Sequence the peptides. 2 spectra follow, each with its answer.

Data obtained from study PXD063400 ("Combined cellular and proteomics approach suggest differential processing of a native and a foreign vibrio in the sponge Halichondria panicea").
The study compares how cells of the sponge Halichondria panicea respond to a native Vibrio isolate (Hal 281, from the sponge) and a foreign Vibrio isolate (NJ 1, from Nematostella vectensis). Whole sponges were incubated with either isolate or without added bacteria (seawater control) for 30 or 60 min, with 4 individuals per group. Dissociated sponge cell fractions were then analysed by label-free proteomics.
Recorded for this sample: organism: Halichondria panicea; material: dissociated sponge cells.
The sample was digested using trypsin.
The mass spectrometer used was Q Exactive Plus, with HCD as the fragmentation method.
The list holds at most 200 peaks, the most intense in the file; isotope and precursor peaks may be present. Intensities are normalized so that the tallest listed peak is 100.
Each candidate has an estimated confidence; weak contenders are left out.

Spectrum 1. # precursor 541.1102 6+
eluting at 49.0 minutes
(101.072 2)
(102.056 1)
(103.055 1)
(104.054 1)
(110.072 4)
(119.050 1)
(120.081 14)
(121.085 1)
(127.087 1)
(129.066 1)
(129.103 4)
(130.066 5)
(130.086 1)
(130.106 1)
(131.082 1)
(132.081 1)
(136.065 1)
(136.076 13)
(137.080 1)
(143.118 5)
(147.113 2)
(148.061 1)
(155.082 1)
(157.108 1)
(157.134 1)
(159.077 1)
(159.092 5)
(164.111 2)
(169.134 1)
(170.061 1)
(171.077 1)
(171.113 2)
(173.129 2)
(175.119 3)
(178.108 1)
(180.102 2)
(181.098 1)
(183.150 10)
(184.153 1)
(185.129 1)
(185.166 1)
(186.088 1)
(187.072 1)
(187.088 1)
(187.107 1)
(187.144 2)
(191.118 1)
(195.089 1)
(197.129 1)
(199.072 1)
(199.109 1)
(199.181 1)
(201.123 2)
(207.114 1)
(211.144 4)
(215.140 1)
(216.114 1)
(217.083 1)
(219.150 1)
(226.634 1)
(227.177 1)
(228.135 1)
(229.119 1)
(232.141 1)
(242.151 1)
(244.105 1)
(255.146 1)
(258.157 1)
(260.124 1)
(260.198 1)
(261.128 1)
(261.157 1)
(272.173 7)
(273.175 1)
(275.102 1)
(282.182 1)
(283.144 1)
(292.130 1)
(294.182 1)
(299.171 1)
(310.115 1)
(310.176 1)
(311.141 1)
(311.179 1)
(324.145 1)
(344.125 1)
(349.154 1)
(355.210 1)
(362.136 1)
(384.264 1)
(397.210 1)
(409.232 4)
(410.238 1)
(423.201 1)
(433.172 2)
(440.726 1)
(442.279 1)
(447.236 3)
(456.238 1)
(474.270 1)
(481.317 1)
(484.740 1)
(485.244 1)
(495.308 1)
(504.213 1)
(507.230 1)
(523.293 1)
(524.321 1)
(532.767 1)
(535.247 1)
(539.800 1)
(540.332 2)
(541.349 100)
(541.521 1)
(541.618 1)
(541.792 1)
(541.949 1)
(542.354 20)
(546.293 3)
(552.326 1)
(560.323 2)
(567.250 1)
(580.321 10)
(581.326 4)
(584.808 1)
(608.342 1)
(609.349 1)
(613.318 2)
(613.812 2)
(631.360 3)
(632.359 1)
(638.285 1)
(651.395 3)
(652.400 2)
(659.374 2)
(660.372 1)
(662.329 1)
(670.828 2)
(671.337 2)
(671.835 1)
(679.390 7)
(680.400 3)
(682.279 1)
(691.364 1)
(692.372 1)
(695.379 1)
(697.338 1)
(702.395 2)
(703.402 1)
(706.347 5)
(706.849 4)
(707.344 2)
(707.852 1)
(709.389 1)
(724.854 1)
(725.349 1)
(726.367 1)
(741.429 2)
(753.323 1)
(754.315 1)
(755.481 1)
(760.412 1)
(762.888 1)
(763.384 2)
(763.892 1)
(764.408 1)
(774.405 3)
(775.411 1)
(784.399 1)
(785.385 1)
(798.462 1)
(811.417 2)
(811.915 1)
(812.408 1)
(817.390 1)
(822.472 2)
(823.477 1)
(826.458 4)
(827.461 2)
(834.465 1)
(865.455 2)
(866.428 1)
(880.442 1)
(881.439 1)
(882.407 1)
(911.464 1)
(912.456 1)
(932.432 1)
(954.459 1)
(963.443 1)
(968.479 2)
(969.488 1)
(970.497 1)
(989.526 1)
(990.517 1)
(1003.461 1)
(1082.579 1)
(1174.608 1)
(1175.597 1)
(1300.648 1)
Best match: RTPPAGVFYQGWSATPIAN[+0.9840]GSLGHDIHHPR with an M+1 precursor
Match probability: 85%
Close rivals: RTPPAGVFYQ[+0.9840]GWSATPIAN[+0.9840]GSLGHDIHHPR (confidence 5%)
Peak labels under the best match: imm(F) at 120.081; imm(Y) at 136.076; int(PI-CO) at 183.150; b6 at 580.321; b7 at 679.390; y2 at 272.173; imm(W) at 159.092; int(LG-CO) at 143.118; y13++ at 706.347; b6 isotope at 581.326; int(PI) at 211.144; b8 at 826.458; y13++ isotope at 706.849; y3 at 409.232; imm(H) at 110.072; y1 at 175.119; a7 at 651.395; y7-H2O++ at 447.236; y4 at 546.293; b7 isotope at 680.400; y6 at 774.405; y8 at 968.479; y11++ at 613.318; y12++ at 670.828; int(LG) at 171.113; int(SL-CO) at 173.129; y15++ at 811.417; b8 isotope at 827.461; y5 at 659.374; int(SL) at 201.123; y14++ isotope at 763.384; imm(Q) at 101.072; y13++ 2nd isotope at 707.344; a7 isotope at 652.400; int(YQ) at 292.130; int(FY-CO) at 283.144; int(SA) at 159.077; y14++ at 762.888; b2 at 258.157; y8++ at 484.740; imm(F) isotope at 121.085; y8 isotope at 969.488; b5 at 523.293; a8 at 798.462; int(IA-CO) at 157.134; a6 at 552.326; imm(Y) isotope at 137.080; y2 isotope at 273.175; y7 at 911.464; int(SA-CO) at 131.082; int(PIA) at 282.182; y3 isotope at 410.238; int(FY) at 311.141; y8++ isotope at 485.244; int(TP-H2O) at 181.098; int(TP) at 199.109; b9 at 989.526; y6 isotope at 775.411; int(PI-CO) isotope at 184.153; int(IA) at 185.129; y10++ at 584.808; y15++ isotope at 811.915; int(QG) at 186.088; int(SAT) at 260.124; y13-H2O++ at 697.338; int(AG) at 129.066; b3 at 355.210; int(AGV) at 228.135; b4++ at 226.634; int(DI) at 229.119; int(LGHD) at 423.201; b11 at 1174.608; int(AN[+0.9840]) at 187.072; y13++ 3rd isotope at 707.852; y1-H2O at 157.108; y14++ 2nd isotope at 763.892; int(PIAN[+0.9840]) at 397.210; y2-NH3 at 255.146; int(GH) at 195.089; y8 2nd isotope at 970.497; b3++ at 178.108; y7++ at 456.238; y5 isotope at 660.372; int(YQG) at 349.154; a5 at 495.308; int(GHD) at 310.115; y9-NH3++ at 532.767

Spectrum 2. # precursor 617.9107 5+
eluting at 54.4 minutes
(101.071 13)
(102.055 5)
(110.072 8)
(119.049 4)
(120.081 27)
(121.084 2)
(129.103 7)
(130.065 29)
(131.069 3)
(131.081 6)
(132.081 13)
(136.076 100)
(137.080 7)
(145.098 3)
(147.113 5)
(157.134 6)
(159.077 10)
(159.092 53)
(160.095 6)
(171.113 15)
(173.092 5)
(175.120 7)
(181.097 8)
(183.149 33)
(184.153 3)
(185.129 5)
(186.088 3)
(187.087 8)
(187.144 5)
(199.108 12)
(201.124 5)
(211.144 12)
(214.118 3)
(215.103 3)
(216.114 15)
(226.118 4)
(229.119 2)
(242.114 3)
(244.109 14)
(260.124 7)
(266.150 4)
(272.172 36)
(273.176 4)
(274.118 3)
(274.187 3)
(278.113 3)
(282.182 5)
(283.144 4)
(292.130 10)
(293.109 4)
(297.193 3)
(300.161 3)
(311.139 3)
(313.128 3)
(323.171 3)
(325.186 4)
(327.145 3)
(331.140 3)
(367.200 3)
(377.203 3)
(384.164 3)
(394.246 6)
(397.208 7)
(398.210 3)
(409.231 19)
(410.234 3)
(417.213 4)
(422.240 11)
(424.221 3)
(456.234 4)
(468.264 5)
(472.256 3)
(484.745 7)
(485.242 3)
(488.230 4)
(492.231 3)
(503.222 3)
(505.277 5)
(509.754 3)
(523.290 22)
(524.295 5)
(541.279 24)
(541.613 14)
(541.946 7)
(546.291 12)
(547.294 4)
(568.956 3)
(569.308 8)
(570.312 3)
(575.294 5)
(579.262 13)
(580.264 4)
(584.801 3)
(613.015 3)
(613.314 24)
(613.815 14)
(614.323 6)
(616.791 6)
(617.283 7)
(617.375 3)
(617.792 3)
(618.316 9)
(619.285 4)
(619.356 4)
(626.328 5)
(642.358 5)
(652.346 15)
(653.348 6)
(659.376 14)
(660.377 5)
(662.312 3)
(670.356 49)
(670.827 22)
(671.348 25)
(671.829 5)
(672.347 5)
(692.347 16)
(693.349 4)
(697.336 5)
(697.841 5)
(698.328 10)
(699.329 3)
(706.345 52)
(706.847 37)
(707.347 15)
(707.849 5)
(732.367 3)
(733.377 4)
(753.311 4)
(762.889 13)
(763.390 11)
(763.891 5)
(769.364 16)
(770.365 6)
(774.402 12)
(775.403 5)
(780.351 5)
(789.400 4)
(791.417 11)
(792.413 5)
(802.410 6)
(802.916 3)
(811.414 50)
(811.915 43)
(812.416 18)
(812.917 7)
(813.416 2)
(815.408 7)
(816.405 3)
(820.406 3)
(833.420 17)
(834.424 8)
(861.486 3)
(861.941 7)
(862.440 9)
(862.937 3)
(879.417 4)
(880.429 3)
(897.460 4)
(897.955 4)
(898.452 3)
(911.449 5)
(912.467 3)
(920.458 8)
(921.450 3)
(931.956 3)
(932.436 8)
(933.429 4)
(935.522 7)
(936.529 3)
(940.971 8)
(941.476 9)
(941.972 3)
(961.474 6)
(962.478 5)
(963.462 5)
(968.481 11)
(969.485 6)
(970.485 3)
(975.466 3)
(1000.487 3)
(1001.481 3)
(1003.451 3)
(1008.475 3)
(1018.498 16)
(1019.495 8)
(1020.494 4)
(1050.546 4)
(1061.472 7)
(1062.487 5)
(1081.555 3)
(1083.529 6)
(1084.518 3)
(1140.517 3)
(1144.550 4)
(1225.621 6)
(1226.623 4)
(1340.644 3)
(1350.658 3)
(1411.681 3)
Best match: TPPAGVFYQGWSATPIAN[+0.9840]GSLGHDIHHPR with an M+1 precursor
Match probability: 90%
Peak labels: imm(Y) at 136.076; imm(W) at 159.092; y13++ at 706.345; y15++ at 811.414; b7 at 670.356; y15++ isotope at 811.915; y13++ isotope at 706.847; y2 at 272.172; int(PI-CO) at 183.149; imm(F) at 120.081; y11++ at 613.314; b6 at 523.290; y12++ at 670.827; y3 at 409.231; y15++ 2nd isotope at 812.416; b8 at 833.420; b10 at 1018.498; int(GW-CO) at 216.114; y13++ 2nd isotope at 707.347; a2 at 171.113; b7-H2O at 652.346; int(GW) at 244.109; y5 at 659.376; y11++ isotope at 613.815; y14++ at 762.889; imm(Q) at 101.071; b2 at 199.108; int(PI) at 211.144; y6 at 774.402; y4 at 546.291; y14++ isotope at 763.390; int(PPAGV) at 422.240; y8 at 968.481; int(YQ) at 292.130; int(SA) at 159.077; y18++ isotope at 941.476; y16++ isotope at 862.440; b8 isotope at 834.424; imm(H) at 110.072; y18++ at 940.971; b10 isotope at 1019.495; b2-H2O at 181.097; int(PPAGVF) at 569.308; imm(Y) isotope at 137.080; y1 at 175.120; y15++ 3rd isotope at 812.917; int(PIAN[+0.9840]) at 397.208; y8++ at 484.745; y16++ at 861.941; b8-H2O at 815.408; int(SAT) at 260.124; b9 at 961.474; int(SA-CO) at 131.081; int(IA-CO) at 157.134; y11 at 1225.621; imm(W) isotope at 160.095; y8 isotope at 969.485; y15-H2O++ at 802.410; b7-H2O isotope at 653.348; b6-H2O at 505.277; int(PIA) at 282.182; y6 isotope at 775.403; y13-H2O++ at 697.336; b6 isotope at 524.295; int(SL) at 201.124; int(IA) at 185.129; y5 isotope at 660.377; y13-H2O++ isotope at 697.841; a7 at 642.358; y14++ 2nd isotope at 763.891; b9 isotope at 962.478; y13++ 3rd isotope at 707.849; int(AT) at 173.092; y4 isotope at 547.294; int(PPA) at 266.150; y7++ at 456.234; y17++ isotope at 897.955; y11 isotope at 1226.623; y17++ at 897.460; int(FY-CO) at 283.144; int(PAG) at 226.118; y2 isotope at 273.176; int(PAGV) at 325.186; b10 2nd isotope at 1020.494; y25-H2O++ at 1350.658; b10-NH3 at 1001.481; y10++ at 584.801; int(PI-CO) isotope at 184.153; y12 at 1340.644; y16++ 2nd isotope at 862.937; y13 at 1411.681; int(GWS-H2O) at 313.128; y18++ 2nd isotope at 941.972; y15-H2O++ isotope at 802.916; int(PPAG) at 323.171; b8-H2O isotope at 816.405; y3 isotope at 410.234; int(PAGVF) at 472.256; int(GWS) at 331.140; int(PPAGVF) isotope at 570.312; y8++ isotope at 485.242; int(QG) at 186.088; b4 at 367.200; y12-NH3++ at 662.312; b10-H2O at 1000.487; int(WS) at 274.118; int(SAT-H2O) at 242.114; int(FY) at 311.139; int(AT-CO) at 145.098; y17++ 2nd isotope at 898.452; y8 2nd isotope at 970.485; int(PIAN[+0.9840]) isotope at 398.210; b5 at 424.221; imm(F) isotope at 121.084; int(DI) at 229.119